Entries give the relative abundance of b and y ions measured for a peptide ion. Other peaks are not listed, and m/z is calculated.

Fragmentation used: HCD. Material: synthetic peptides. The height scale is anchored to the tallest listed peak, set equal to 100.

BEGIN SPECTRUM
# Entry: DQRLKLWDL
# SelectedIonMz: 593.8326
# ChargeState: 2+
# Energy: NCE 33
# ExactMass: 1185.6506
                 mass    Relative intensity                   ion
-----------------------------------------------------------------
              132.102                    18                    y1
              244.093                     7                    b2
              247.129                    37                    y2
              321.190                     3                  b5²⁺
              377.732                    27                  b6²⁺
              400.194                    23                    b3
              433.208                    19                    y3
              470.772                    96                  b7²⁺
              513.278                    14                    b4
              528.285                    92                  b8²⁺
              536.319                   100                  y8²⁺
              641.373                    88                    b5
              674.387                     7                    y5
              754.457                    98                    b6
              787.471                     6                    y6
              940.536                    28                    b7
              943.572                     6                    y7
             1055.563                     9                    b8
END SPECTRUM

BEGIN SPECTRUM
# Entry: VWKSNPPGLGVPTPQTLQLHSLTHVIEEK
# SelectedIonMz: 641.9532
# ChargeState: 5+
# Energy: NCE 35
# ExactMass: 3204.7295
                 mass    Relative intensity                   ion
-----------------------------------------------------------------
              147.113                    34                    y1
              276.155                    24                    y2
              286.155                    18                    b2
              356.692                     4                  b6²⁺
              377.708                     3                  y6²⁺
              405.198                    20                    y3
              428.232                     3                  y7²⁺
              433.730                     4                  b8²⁺
              484.774                     5                  y8²⁺
              490.272                     6                  b9²⁺
              501.282                     6                    b4
              516.291                     4                 y13³⁺
              518.282                    30                    y4
              518.782                    18                 b10²⁺
              528.290                     8                  y9²⁺
              549.974                     3                 y14³⁺
              568.317                    20                 b11²⁺
              596.820                    13                 y10²⁺
              615.325                    19                    b5
              617.350                    16                    y5
              625.011                   100                 y16³⁺
              653.362                    17                 y11²⁺
              658.693                     7                 y17³⁺
              667.367                     4                 b13²⁺
              691.044                     4                 y18³⁺
              712.378                    10                    b6
              717.391                    10                 y12²⁺
              754.409                    12                    y6
              773.933                    11                 y13²⁺
              824.457                    37                 y14²⁺
              855.457                    14                    y7
              864.478                    11                 y24³⁺
              866.452                    10                    b8
              888.486                    15                 y15²⁺
              937.013                    64                 y16²⁺
              968.541                    12                    y8
              979.536                     4                    b9
              987.536                    10                 y17²⁺
             1020.549                     4                 b28³⁺
             1036.063                     6                 y18²⁺
             1036.557                    35                   b10
             1055.573                    17                    y9
             1135.626                     9                   b11
             1192.632                    15                   y10
             1305.716                     6                   y11
             1433.775                     4                   y12
END SPECTRUM

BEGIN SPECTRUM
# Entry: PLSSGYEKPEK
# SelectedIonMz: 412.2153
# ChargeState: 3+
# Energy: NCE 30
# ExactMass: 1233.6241
                 mass    Relative intensity                   ion
-----------------------------------------------------------------
              147.113                    35                    y1
              187.108                     2                  y3²⁺
              211.144                    32                    b2
              251.155                     4                  y4²⁺
              276.155                    10                    y2
              298.176                    13                    b3
              315.676                     2                  y5²⁺
              373.208                   100                    y3
              385.208                     4                    b4
              397.208                    12                  y6²⁺
              425.719                    34                  y7²⁺
              442.230                    16                    b5
              469.235                    57                  y8²⁺
              480.245                     5                  b9²⁺
              501.303                    31                    y4
              512.751                   100                  y9²⁺
              544.767                     6                 b10²⁺
              569.293                    38                 y10²⁺
              605.293                     8                    b6
              630.346                    31                    y5
              734.336                     5                    b7
              793.409                    12                    y6
              850.430                    35                    y7
              862.430                     2                    b8
              937.463                    24                    y8
             1024.495                    19                    y9
END SPECTRUM

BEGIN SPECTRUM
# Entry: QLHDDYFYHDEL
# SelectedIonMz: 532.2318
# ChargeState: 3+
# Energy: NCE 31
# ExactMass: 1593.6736
                 mass    Relative intensity                   ion
-----------------------------------------------------------------
              132.102                    81                    y1
              242.150                     6                    b2
              376.171                     5                    y3
              379.209                    11                    b3
              412.185                     8                  y6²⁺
              494.236                     6                    b4
              513.230                   100                    y4
              609.263                    49                    b5
              610.262                    16                  b9²⁺
              667.775                    11                 b10²⁺
              676.294                    95                    y5
              733.815                     6                 y11²⁺
              772.326                    49                    b6
              823.362                    67                    y6
              919.394                     9                    b7
              986.425                     5                    y7
             1082.458                     6                    b8
             1216.479                     6                    y9
END SPECTRUM

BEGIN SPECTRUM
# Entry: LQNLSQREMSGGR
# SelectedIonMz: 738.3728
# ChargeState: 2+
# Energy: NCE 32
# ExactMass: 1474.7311
                 mass    Relative intensity                   ion
-----------------------------------------------------------------
              175.119                    69                    y1
              242.150                   100                    b2
              289.162                    19                    y3
              356.193                    87                    b3
              376.194                    24                    y4
              507.234                    66                    y5
              560.780                    17                 y10²⁺
              617.802                    28                 y11²⁺
              636.277                    32                    y6
              681.831                    19                 y12²⁺
              840.469                    20                    b7
              969.511                    31                    b8
END SPECTRUM

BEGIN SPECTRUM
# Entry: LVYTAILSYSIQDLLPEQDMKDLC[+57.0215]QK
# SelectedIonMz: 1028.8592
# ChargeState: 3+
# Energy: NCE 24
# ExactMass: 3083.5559
                 mass    Relative intensity                   ion
-----------------------------------------------------------------
              213.160                    29                    b2
              376.223                    21                    b3
              435.202                    12                    y3
              477.271                    13                    b4
              548.308                    66                    b5
              661.392                    54                    b6
              696.318                    48                 y11²⁺
              752.860                    12                 y12²⁺
              774.476                    24                    b7
              922.448                    28                    y7
              930.945                    14                 y15²⁺
              987.487                    28                 y16²⁺
             1112.535                    52                 y18²⁺
             1156.051                   100                 y19²⁺
             1212.593                    61                 y20²⁺
             1269.135                    45                 y21²⁺
             1269.146                    45                 b22²⁺
             1304.653                    24                 y22²⁺
             1355.177                    13                 y23²⁺
             1391.629                    44                   y11
END SPECTRUM

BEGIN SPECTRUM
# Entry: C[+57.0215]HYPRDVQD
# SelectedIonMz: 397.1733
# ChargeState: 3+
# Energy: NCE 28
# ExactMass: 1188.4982
                 mass    Relative intensity                   ion
-----------------------------------------------------------------
              134.045                    36                    y1
              298.097                    36                    b2
              357.661                     3                  b5²⁺
              415.174                   100                  b6²⁺
              461.160                    12                    b3
              464.708                    33                  b7²⁺
              528.738                     3                  b8²⁺
              829.341                     7                    b6
              928.409                     2                    b7
END SPECTRUM

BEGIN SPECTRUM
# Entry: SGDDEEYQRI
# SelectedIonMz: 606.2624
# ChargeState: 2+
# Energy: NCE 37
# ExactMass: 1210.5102
                 mass    Relative intensity                   ion
-----------------------------------------------------------------
              132.102                     5                    y1
              145.061                    68                    b2
              260.088                    51                    b3
              288.203                    42                    y2
              375.115                    20                    b4
              416.262                    39                    y3
              504.157                     4                    b5
              579.325                   100                    y4
              708.367                    91                    y5
              837.410                    69                    y6
              952.437                    50                    y7
             1067.464                    27                    y8
             1080.423                     3                    b9
             1124.485                    14                    y9
END SPECTRUM

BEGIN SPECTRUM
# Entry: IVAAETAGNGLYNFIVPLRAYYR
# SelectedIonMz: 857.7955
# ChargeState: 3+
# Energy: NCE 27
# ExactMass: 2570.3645
                 mass    Relative intensity                   ion
-----------------------------------------------------------------
              175.119                    29                    y1
              213.160                    59                    b2
              284.197                    27                    b3
              728.384                    14                    y5
              787.928                    22                 y12²⁺
              872.980                    22                 y14²⁺
              958.513                   100                 y16²⁺
              994.031                    55                 y17²⁺
             1044.555                    84                 y18²⁺
             1109.076                    46                 y19²⁺
             1144.595                    59                 y20²⁺
             1180.113                    80                 y21²⁺
END SPECTRUM

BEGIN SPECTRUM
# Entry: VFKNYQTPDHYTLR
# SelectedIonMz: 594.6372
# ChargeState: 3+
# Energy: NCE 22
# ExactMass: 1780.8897
                 mass    Relative intensity                   ion
-----------------------------------------------------------------
              175.119                     3                    y1
              247.144                    17                    b2
              345.190                     9                  y5²⁺
              375.239                     5                    b3
              389.251                     4                    y3
              390.706                     3                  b6²⁺
              441.229                     4                  b7²⁺
              451.230                    26                  y7²⁺
              489.282                     5                    b4
              501.754                    11                  y8²⁺
              552.314                     7                    y4
              565.783                     8                  y9²⁺
              615.799                     4                 b10²⁺
              647.315                    22                 y10²⁺
              652.345                     4                    b5
              689.373                     5                    y5
              697.330                     2                 b11²⁺
              704.336                    89                 y11²⁺
              747.854                     2                 b12²⁺
              768.384                   100                 y12²⁺
              804.396                     6                 b13²⁺
              804.400                     6                    y6
              841.918                    15                 y13²⁺
              881.452                     4                    b7
              901.453                    19                    y7
             1002.500                     6                    y8
             1093.531                     2                    b9
END SPECTRUM